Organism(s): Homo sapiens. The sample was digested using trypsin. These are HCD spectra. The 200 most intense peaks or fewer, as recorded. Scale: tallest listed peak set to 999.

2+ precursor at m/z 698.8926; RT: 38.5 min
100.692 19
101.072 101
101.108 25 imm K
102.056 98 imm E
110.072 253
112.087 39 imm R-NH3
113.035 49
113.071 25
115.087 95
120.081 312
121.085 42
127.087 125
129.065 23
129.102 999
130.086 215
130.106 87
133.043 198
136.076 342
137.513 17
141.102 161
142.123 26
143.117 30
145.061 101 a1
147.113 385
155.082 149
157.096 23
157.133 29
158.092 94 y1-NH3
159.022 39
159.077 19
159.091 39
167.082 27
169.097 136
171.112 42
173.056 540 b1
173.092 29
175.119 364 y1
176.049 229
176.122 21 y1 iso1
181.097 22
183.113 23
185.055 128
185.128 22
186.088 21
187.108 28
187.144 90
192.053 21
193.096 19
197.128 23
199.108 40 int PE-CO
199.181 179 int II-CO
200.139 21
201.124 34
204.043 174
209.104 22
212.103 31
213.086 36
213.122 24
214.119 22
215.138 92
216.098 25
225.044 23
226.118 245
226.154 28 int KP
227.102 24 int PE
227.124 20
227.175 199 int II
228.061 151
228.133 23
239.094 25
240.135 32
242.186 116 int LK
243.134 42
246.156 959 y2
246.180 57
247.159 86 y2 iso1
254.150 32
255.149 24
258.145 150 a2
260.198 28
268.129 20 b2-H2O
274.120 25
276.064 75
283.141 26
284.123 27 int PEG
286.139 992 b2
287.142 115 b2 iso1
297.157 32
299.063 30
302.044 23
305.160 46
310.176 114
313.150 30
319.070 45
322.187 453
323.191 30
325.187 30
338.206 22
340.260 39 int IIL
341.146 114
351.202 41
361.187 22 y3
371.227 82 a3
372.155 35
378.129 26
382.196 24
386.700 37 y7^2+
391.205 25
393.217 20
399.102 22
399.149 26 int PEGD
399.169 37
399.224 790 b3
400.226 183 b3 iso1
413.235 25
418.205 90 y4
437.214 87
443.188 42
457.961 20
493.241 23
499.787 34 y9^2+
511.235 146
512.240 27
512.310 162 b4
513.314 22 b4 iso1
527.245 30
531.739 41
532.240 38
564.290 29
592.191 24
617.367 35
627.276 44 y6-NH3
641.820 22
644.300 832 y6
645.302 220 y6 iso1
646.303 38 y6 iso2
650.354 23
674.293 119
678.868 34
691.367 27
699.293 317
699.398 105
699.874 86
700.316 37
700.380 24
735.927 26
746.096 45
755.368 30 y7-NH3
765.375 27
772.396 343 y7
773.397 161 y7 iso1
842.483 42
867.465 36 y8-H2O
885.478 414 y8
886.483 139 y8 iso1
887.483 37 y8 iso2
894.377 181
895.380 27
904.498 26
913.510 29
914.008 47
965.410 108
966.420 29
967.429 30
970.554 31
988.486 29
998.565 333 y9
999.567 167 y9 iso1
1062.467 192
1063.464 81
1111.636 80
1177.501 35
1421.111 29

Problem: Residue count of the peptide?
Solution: Number of residues: 12.

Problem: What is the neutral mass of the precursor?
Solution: The value is 1395.771 Da, the product of (m/z − 1.00728) and 2.

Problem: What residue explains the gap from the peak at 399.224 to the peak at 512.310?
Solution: The interval measures 113.086 and matches leucine or isoleucine (L/I), residue mass 113.084.

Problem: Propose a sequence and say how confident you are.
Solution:
#1 [Carbamyl]-EIILLKPEGDAR (99%)

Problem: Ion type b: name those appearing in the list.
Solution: b1, b2, b3 and b4.

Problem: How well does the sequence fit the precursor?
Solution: The theoretical value, m/z 698.8934, yields a relative error of -1.1 ppm.

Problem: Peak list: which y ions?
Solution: y1, y2, y3, y4, y6, y7, y8 and y9.

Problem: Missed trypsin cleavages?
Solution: None present.